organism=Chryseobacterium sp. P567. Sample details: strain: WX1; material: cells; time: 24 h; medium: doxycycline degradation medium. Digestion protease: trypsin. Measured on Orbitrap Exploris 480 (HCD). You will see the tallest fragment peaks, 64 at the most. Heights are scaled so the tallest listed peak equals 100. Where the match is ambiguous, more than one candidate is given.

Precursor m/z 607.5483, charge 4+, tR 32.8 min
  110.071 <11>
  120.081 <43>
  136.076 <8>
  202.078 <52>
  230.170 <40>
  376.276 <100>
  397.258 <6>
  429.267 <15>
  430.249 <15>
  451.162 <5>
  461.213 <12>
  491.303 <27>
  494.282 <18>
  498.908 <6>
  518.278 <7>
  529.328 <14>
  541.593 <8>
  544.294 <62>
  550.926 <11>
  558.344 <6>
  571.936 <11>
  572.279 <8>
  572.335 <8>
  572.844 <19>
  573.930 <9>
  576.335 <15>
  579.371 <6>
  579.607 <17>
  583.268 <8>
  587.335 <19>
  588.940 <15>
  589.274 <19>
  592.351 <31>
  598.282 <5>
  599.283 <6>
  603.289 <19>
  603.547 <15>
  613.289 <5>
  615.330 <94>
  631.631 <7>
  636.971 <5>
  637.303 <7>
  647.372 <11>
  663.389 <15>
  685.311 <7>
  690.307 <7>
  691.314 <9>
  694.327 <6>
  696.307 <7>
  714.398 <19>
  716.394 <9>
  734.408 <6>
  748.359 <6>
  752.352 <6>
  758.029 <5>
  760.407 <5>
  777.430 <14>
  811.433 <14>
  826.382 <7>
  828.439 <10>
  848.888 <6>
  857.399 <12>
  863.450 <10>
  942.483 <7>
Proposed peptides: {"[TMT6plex]-AENAVNNVENSLQNATDK[TMT6plex] with a calcium ion in place of two protons (+37.947 Da) (unlocalised)": "90%"}
Observed mass: 2426.164 Da
Explained peaks:
  110.071 <11> = ?
  120.081 <43> = ?
  136.076 <8> = ?
  202.078 <52> = ?
  230.170 <40> = intact tag
  376.276 <100> = y1
  397.258 <6> = ?
  429.267 <15> = ?
  430.249 <15> = b2
  451.162 <5> = ?
  461.213 <12> = ?
  491.303 <27> = y2
  494.282 <18> = ?
  498.908 <6> = ?
  518.278 <7> = ?
  529.328 <14> = ?
  541.593 <8> = ?
  544.294 <62> = b3
  550.926 <11> = ?
  558.344 <6> = ?
  571.936 <11> = ?
  572.279 <8> = ?
  572.335 <8> = ?
  572.844 <19> = ?
  573.930 <9> = ?
  576.335 <15> = ?
  579.371 <6> = ?
  579.607 <17> = ?
  583.268 <8> = ?
  587.335 <19> = a4
  588.940 <15> = ?
  589.274 <19> = ?
  592.351 <31> = y3
  598.282 <5> = ?
  599.283 <6> = ?
  603.289 <19> = prec-17(4+)
  603.547 <15> = ?
  613.289 <5> = ?
  615.330 <94> = b4
  631.631 <7> = ?
  636.971 <5> = ?
  637.303 <7> = ?
  647.372 <11> = ?
  663.389 <15> = y4
  685.311 <7> = y10-17(2+)
  690.307 <7> = ?
  691.314 <9> = ?
  694.327 <6> = ?
  696.307 <7> = ?
  714.398 <19> = b5
  716.394 <9> = ?
  734.408 <6> = ?
  748.359 <6> = ?
  752.352 <6> = ?
  758.029 <5> = ?
  760.407 <5> = y5-17
  777.430 <14> = y5
  811.433 <14> = ?
  826.382 <7> = ?
  828.439 <10> = b6
  848.888 <6> = y13-17(2+)
  857.399 <12> = y13(2+)
  863.450 <10> = ?
  942.483 <7> = b7